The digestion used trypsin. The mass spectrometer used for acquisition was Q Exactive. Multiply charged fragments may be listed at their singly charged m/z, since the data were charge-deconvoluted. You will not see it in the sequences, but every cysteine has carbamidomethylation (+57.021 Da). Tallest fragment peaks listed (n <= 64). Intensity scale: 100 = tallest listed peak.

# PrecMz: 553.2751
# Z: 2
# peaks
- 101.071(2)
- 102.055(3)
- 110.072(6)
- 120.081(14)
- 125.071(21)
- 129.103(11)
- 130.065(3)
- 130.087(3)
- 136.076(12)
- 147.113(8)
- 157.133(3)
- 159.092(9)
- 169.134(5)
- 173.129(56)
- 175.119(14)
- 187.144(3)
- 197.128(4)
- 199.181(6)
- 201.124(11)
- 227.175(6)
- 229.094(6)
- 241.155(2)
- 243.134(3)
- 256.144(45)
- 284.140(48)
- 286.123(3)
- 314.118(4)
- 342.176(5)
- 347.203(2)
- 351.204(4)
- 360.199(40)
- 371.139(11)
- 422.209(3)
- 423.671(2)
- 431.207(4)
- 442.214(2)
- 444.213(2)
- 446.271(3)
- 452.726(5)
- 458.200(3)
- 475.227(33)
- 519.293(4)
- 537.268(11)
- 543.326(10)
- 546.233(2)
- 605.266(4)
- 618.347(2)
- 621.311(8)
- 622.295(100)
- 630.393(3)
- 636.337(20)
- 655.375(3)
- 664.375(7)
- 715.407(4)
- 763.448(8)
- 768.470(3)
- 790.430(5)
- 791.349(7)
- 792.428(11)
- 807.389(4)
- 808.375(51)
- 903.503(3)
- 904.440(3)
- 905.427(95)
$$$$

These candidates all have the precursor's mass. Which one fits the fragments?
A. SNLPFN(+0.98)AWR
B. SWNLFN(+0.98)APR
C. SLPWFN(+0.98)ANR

Choose C, SLPWFN(+0.98)ANR. The b and y ion matches total 1 for A, 1 for B and 7 for C.

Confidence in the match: 95%
Alternatives: SLPWFNAN(+0.98)R, probability 5%
Annotation (first sequence): 120.081 imm F; 159.092 imm W; 173.129 a2; 175.119 y1; 201.124 b2; 256.144 internal-PW-28; 284.140 internal-PW; 360.199 y3; 431.207 internal-PWF; 458.200 y4-17; 475.227 y4; 546.233 internal-PWFN(+0.98); 605.266 y5-17; 622.295 y5; 791.349 y6-17; 808.375 y6; 905.427 y7